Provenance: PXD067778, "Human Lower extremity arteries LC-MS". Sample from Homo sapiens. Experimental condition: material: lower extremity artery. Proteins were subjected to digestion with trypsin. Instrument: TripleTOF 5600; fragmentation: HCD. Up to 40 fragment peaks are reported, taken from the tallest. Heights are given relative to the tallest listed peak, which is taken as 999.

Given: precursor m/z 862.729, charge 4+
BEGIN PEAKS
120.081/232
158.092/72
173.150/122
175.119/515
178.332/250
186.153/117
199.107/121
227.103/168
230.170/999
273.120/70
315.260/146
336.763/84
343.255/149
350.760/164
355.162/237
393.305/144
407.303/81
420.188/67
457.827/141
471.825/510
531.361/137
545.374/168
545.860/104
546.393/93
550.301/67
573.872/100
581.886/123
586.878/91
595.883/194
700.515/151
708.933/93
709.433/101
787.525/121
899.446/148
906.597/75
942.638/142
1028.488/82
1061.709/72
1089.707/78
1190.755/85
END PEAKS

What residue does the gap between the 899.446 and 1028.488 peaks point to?
The peaks are 129.042 apart, matching glutamate (E) with residue mass 129.043.

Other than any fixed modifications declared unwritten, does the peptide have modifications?
Yes, the following: a TMT 6/10/11-plex tag on the N-terminus, a TMT 6/10/11-plex tag on K2 and a TMT 6/10/11-plex tag on K14.

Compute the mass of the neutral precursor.
By the relation M = (m/z − 1.00728) × 4, M is 3446.887 Da.

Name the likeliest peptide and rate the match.
  (+229.16)-IK(+229.16)IEFTPEQIEEFK(+229.16)EAFMLFDR: 99%

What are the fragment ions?
120.081 → F immonium
158.092 → y1-NH3
175.119 → y1
199.107 → internal-TP
227.103 → internal-PE
230.170 → whole tag
273.120 → y2-NH3
315.260 → a1
343.255 → b1
350.760 → b2(2+)
355.162 → internal-PEQ
407.303 → b3(2+)
420.188 → y3-NH3
471.825 → b4(2+)
550.301 → y4
586.878 → b6-H2O(2+)
595.883 → b6(2+)
700.515 → b2
708.933 → b8(2+)
709.433 → b8(2+) M+1
899.446 → y7
942.638 → b4
1028.488 → y8
1061.709 → a5
1089.707 → b5
1190.755 → b6

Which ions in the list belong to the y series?
y1, y4, y7 and y8.